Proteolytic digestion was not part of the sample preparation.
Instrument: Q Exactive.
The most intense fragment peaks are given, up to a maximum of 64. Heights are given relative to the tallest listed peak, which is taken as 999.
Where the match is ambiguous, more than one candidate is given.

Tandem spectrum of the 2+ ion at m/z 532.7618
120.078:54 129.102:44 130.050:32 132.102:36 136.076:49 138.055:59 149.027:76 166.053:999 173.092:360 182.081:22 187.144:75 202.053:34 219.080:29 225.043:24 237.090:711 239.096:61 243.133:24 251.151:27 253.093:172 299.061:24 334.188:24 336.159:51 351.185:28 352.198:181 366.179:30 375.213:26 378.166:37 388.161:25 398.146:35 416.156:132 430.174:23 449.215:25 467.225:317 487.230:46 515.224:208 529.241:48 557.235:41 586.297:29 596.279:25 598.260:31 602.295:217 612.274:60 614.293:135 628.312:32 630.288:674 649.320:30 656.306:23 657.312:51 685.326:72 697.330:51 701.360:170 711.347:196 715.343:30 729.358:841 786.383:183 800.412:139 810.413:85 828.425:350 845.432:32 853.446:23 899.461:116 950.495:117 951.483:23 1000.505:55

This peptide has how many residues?
Number of residues: 9.

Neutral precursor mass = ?
A neutral mass of 1063.509 Da follows from (m/z − 1.00728) × 2.

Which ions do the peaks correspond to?
166.053 y1, 729.358 b6, 237.090 y2, 630.288 b5, 173.092 y2-CH4SO, 828.425 b7, 467.225 b4, 602.295 a5, 515.224 internal HDYV, 711.347 b6-H2O, 786.383 y7-CH4SO, 352.198 b3, 253.093 internal HD, 701.360 a6, 416.156 internal HDY, 899.461 b8, 810.413 b7-H2O, 187.144 a2, 612.274 b5-H2O, 336.159 y3, 136.076 immonium Y, 529.241 internal IHDY, 378.166 internal DYV, 649.320 y6-CH4SO, 366.179 internal IHD, 219.080 y2-H2O, 251.151 internal IH, 449.215 b4-H2O, 334.188 b3-H2O

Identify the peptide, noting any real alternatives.
TIHDYVVAM[Oxidation]
Estimated confidence: very high

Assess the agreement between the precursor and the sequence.
Error in ppm: +7.7 (calculated m/z 532.7577).

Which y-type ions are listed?
y1, y2 and y3.